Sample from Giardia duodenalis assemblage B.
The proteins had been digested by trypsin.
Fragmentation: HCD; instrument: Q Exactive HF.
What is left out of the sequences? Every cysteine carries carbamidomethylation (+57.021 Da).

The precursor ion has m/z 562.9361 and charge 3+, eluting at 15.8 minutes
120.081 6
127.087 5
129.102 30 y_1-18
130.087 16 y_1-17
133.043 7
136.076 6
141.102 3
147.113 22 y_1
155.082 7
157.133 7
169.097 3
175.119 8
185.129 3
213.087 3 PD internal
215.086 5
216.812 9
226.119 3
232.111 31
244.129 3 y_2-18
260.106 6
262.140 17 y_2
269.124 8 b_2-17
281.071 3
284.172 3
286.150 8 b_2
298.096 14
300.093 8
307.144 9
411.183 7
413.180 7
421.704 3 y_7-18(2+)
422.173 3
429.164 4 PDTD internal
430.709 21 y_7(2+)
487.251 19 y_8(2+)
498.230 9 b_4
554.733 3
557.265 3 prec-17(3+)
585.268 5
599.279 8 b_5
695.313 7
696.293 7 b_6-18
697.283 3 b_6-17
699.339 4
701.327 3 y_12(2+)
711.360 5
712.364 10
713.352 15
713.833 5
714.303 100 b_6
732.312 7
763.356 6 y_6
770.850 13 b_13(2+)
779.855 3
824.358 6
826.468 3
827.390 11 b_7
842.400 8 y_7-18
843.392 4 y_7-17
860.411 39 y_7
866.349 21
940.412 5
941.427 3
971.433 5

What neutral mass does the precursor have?
1685.786 Da, obtained as 3 × (m/z − 1.00728).

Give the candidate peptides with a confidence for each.
ERPDTDIPDRTEDK
Est. probability: 0.99
Could also be: none close